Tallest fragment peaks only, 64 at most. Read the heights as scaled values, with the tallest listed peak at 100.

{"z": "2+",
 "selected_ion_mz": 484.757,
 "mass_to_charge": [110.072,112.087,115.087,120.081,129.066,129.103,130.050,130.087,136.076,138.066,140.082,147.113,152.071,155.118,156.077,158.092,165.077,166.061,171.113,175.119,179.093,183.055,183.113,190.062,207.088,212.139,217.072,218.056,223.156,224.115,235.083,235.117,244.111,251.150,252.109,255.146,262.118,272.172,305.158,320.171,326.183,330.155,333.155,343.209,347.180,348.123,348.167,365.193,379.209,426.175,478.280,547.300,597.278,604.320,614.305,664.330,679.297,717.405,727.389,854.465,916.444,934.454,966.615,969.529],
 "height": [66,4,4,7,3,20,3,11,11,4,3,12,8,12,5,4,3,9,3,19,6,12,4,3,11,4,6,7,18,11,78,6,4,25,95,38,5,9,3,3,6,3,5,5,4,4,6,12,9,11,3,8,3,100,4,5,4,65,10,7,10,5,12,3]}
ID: NHIGGFAPR
Conf.: high, 99%
Alternatives: none
Modifications: none | Molecular formula: C43H65N15O11 | Monoisotopic mass: 967.4988 Da | Intensity explained: 70% | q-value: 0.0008 | Residues the ladder does not order: G5-F6
What each peak is:
- 110.072: imm H
- 112.087: imm R-17
- 120.081: imm F
- 158.092: y1-17
- 171.113: int(IG)
- 175.119: y1
- 223.156: int(HI-28)
- 224.115: a2
- 235.083: b2-17
- 251.150: int(HI)
- 252.109: b2
- 255.146: y2-17
- 262.118: int(GGF)
- 272.172: y2
- 326.183: y3-17
- 333.155: int(GGFA)
- 343.209: y3
- 347.180: b3-18
- 348.167: b3-17
- 365.193: b3
- 547.300: y5
- 604.320: y6
- 717.405: y7
- 854.465: y8

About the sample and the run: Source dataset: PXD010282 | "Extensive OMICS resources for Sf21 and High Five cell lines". The study's record names Spodoptera frugiperda and Trichoplusia ni. Experimental condition: strain: Sf21; material: cells; extract: tryptic peptides, high pH reversed-phase prefractionated; method: MaxQuant Andromeda peak list, HCD FTMS. Cleavage enzyme: trypsin. These are deconvoluted peaks, so an ion of higher charge, the precursor included, can appear at its 1+ m/z.